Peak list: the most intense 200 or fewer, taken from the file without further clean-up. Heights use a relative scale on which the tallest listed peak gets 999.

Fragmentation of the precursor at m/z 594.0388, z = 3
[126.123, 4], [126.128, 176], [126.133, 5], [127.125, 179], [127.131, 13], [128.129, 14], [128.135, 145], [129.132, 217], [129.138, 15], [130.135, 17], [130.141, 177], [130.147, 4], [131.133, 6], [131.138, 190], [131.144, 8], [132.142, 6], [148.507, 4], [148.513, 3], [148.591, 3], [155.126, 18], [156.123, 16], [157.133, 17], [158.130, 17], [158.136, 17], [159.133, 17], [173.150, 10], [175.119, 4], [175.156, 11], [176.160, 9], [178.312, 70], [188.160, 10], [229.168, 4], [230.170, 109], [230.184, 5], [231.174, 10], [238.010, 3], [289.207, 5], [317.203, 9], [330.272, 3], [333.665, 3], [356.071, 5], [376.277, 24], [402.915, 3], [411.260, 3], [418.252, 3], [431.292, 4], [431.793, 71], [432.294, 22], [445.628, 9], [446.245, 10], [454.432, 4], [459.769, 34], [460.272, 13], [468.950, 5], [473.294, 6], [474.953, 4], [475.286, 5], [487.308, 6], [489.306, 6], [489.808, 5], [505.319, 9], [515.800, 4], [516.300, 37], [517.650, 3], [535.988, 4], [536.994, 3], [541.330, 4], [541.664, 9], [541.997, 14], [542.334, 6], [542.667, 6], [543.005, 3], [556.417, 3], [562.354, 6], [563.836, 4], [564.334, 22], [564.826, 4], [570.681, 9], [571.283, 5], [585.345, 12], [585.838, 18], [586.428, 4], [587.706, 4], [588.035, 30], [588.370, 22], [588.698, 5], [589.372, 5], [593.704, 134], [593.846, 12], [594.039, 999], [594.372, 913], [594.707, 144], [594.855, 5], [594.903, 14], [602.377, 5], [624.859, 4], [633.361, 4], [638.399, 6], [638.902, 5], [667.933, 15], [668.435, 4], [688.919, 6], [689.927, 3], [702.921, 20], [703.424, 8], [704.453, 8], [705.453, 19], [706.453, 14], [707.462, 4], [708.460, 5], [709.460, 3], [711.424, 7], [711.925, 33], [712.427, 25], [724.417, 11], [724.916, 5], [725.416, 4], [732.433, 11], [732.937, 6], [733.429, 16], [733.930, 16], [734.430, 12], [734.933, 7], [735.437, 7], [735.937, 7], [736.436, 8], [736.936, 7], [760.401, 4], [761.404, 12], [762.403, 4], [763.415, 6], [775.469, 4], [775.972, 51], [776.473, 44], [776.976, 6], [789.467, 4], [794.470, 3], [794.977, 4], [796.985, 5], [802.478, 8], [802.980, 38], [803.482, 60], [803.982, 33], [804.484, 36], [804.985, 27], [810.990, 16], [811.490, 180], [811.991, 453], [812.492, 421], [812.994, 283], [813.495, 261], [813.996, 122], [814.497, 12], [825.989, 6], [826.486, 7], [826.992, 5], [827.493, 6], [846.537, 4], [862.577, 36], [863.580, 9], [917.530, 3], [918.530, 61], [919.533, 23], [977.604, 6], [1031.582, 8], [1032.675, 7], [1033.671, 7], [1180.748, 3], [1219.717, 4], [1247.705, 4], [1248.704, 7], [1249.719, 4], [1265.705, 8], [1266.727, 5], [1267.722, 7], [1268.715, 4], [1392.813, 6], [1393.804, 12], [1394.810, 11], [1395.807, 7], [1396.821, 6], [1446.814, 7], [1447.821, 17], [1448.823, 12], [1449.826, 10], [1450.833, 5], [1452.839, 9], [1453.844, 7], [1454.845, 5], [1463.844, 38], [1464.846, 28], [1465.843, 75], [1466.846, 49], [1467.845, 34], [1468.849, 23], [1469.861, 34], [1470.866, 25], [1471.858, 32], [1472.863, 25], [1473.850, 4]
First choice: (tmt)-SEK(tmt)DK(tmt)EK(tmt)
Reliability: 99%
Elemental formula: C67[13C]16H142N14[15N]4O23
Calculated monoisotopic mass: 1779.0913 Da
Mass error: +1.8 ppm
Matched intensity: 52%
Bonds covered: 6 of 6
Precursor neutral mass: 1779.095 Da
Annotated peaks: y1 (376.277); y2 (505.319); y3 (862.577); y3^2 (431.793); y4 (977.604); y4^2 (489.306); y5^2 (667.933); y5^3 (445.628); b1 (317.203); b2 (446.245); b4 (918.530); b4^2 (459.769); b5^2 (638.399); b6^2 (702.921); y2-18 (487.308); a1 (289.207); a2 (418.252); prec-18^3 (588.035); prec^3 (594.039); intact tag (230.170); reporter ion (126.123); reporter ion (126.128); reporter ion (126.133); reporter ion (127.125); reporter ion (127.131); reporter ion (128.129); reporter ion (128.135); reporter ion (129.132); reporter ion (129.138); reporter ion (130.135); reporter ion (130.141); reporter ion (130.147); reporter ion (131.133); reporter ion (131.138); reporter ion (131.144); reporter ion iso1 (132.142); intact tag iso1 (231.174); y3^2 iso1 (432.294); b4^2 iso1 (460.272); y4^2 iso1 (489.808); prec-18^3 iso1 (588.370); prec^3 iso1 (594.372); prec^3 iso2 (594.707); b5^2 iso1 (638.902); y5^2 iso1 (668.435); b6^2 iso1 (703.424); y3 iso1 (863.580); b4 iso1 (919.533)

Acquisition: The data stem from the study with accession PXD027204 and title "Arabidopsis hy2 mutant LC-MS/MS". Sample: Arabidopsis thaliana. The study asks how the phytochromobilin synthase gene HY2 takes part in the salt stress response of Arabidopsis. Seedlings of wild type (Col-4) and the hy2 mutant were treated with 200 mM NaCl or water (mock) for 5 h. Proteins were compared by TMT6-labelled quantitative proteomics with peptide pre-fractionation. Enzyme used for proteolysis: trypsin. Fragmentation: HCD; instrument: Orbitrap Fusion Lumos.